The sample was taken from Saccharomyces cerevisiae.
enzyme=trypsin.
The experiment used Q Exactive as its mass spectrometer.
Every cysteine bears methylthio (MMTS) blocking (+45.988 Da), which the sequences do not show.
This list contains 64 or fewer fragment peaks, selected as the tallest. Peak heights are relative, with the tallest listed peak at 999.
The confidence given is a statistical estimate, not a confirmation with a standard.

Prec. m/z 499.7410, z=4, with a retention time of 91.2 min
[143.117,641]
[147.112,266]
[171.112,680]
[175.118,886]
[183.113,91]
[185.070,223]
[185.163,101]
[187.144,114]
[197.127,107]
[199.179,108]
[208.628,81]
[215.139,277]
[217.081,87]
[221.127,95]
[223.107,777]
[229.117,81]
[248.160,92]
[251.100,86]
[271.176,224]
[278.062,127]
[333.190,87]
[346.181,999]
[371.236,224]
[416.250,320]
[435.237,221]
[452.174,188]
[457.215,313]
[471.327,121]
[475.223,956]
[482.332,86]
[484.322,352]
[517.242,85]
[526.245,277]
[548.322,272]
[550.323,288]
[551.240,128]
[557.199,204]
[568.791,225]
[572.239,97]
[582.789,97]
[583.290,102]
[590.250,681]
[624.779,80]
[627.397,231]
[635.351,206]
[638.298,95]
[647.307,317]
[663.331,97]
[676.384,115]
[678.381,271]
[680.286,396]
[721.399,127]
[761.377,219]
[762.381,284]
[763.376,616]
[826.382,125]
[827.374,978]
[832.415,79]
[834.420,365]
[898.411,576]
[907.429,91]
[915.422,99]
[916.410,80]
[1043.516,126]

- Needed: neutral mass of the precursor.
  1994.935 Da. Working: subtract the proton mass 1.00728 from the m/z, then multiply by 4.

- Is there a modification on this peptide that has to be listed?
  No, none to report.

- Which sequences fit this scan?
  SYKDYIHSGLELDEGNR, 99%

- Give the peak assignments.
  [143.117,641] ?
[147.112,266] ?
[171.112,680] ?
[175.118,886] y1
[183.113,91] ?
[185.070,223] ?
[185.163,101] ?
[187.144,114] ?
[197.127,107] ?
[199.179,108] ?
[208.628,81] ?
[215.139,277] ?
[217.081,87] ?
[221.127,95] ?
[223.107,777] a2
[229.117,81] ?
[248.160,92] ?
[251.100,86] b2
[271.176,224] ?
[278.062,127] ?
[333.190,87] ?
[346.181,999] y3
[371.236,224] ?
[416.250,320] ?
[435.237,221] ?
[452.174,188] ?
[457.215,313] y4-H2O
[471.327,121] ?
[475.223,956] y4
[482.332,86] ?
[484.322,352] ?
[517.242,85] b9-H2O^2
[526.245,277] b9^2
[548.322,272] ?
[550.323,288] ?
[551.240,128] ?
[557.199,204] ?
[568.791,225] ?
[572.239,97] y5-H2O
[582.789,97] b10^2
[583.290,102] b10^2+i
[590.250,681] y5
[624.779,80] ?
[627.397,231] ?
[635.351,206] ?
[638.298,95] b11-H2O^2
[647.307,317] b11^2
[663.331,97] ?
[676.384,115] ?
[678.381,271] ?
[680.286,396] ?
[721.399,127] ?
[761.377,219] ?
[762.381,284] ?
[763.376,616] ?
[826.382,125] ?
[827.374,978] ?
[832.415,79] ?
[834.420,365] ?
[898.411,576] ?
[907.429,91] b7
[915.422,99] ?
[916.410,80] ?
[1043.516,126] ?

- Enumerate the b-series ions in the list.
  b2, b7, b9, b10 and b11.

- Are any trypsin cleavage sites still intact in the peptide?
  1 altogether: after K3.

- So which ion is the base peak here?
  The peak at m/z 346.181 belongs to y3, i.e. the last 3 residues (GNR), charge 1+.

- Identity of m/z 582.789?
  The peak at m/z 582.789 comes from b10^2, that is, the first 10 residues (SYKDYIHSGL), charge 2+.